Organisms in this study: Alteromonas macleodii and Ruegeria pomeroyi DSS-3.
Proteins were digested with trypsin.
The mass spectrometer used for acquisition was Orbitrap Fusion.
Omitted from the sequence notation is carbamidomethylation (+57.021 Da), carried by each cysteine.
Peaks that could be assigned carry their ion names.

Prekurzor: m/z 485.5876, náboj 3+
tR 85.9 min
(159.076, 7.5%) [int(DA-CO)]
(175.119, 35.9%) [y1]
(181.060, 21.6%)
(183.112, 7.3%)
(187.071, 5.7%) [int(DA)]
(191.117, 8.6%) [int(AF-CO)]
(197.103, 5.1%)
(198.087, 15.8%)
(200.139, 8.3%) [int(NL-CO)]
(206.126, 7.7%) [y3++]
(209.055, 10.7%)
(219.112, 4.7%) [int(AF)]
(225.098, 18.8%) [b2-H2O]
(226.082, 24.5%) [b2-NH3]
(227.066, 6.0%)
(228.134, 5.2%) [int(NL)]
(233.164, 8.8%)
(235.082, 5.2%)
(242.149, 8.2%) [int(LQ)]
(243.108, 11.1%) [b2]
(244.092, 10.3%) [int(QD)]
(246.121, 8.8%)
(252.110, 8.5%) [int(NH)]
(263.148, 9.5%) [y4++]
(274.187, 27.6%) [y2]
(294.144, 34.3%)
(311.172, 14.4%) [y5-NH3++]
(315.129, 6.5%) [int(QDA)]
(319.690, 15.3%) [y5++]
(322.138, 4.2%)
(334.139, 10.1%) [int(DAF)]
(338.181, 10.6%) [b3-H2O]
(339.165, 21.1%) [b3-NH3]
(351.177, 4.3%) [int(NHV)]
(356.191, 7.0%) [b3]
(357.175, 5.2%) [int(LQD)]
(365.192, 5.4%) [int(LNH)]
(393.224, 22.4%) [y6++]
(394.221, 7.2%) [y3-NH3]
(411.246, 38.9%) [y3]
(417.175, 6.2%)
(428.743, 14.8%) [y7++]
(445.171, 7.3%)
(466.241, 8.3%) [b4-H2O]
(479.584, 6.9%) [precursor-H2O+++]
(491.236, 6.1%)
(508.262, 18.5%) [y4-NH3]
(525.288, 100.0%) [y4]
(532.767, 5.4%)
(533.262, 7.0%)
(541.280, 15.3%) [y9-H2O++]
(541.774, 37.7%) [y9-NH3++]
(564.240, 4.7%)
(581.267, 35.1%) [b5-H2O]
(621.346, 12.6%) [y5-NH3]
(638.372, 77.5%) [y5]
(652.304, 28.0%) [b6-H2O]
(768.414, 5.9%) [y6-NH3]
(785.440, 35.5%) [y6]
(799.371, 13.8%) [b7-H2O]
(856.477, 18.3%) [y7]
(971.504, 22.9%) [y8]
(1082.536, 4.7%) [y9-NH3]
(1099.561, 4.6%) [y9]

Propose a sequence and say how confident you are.
QNLQDAFLNHVR, 99%

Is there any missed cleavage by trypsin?
There are none.